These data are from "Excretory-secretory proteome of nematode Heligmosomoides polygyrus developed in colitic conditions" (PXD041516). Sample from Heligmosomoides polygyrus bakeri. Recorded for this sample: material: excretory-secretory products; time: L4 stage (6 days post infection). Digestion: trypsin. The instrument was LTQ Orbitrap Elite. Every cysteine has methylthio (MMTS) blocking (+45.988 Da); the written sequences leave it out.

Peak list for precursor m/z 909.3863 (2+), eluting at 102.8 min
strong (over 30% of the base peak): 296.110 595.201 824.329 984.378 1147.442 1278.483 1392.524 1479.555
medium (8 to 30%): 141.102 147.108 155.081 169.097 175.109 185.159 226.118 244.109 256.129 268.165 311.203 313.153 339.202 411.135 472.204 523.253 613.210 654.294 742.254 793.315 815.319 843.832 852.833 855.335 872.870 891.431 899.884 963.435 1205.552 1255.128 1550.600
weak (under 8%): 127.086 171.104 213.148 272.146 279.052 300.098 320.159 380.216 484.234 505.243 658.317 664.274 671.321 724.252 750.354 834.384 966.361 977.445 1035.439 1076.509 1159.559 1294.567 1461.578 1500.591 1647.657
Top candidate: LGPASNMYELEW[+15.9949]DCK
Estimated probability: 90%
Elemental formula: C78H116N18O26S3 | Precursor mass error: +6.1 ppm | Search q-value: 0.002 | Protein: Venom allergen/ancylostoma secreted protein-like 3 isoform 1 (G4XWX0) | Measured neutral mass: 1816.758 Da
Matched peaks: 595.20 y4-H2O, 824.33 y13^2, 1147.44 y8, 1479.56 y11, 296.11 y2, 1392.52 y10, 984.38 y7, 1278.48 y9, 742.25 y5, 855.34 y6, 169.10 internal PA, 613.21 y4, 815.32 y13-H2O^2, 852.83 y14^2, 268.17 b3, 1550.60 y12, 141.10 internal PA-CO, 226.12 internal GPA, 411.14 y3, 1205.55 b11, 523.25 b6-NH3, 339.20 b4, 963.44 b9, 654.29 b7-NH3, 256.13 internal PAS, 843.83 y14-H2O^2, 313.15 internal GPAS, 155.08 internal GP, 671.32 b7, 1647.66 y13, 966.36 y7-H2O, 664.27 internal PASNMY, 127.09 internal GP-CO, 1076.51 b10, 834.38 b8